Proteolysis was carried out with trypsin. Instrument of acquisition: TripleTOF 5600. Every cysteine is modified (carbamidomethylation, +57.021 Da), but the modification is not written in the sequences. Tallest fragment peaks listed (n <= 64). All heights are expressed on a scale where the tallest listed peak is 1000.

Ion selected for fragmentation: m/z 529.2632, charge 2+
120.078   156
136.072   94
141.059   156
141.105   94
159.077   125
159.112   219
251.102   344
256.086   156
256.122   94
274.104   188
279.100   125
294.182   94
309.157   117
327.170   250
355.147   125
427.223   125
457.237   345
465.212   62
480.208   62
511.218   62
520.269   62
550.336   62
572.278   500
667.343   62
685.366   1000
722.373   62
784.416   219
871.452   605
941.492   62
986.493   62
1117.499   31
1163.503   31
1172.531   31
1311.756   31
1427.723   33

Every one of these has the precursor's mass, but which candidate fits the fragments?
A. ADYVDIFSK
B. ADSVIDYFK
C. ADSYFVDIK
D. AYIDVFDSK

B fits best. Compare the matched b and y ions: 2 for A, 8 for B, 4 for C and 1 for D.

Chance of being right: 99%
Annotated peaks:
159.08 a2
251.10 DY-CO internal
274.10 b3
279.10 DY internal
294.18 y2
427.22 y7-H2O++
457.24 y3
520.27 precursor-H2O++
572.28 y4
667.34 y5-H2O
685.37 y5
784.42 y6
871.45 y7
986.49 y8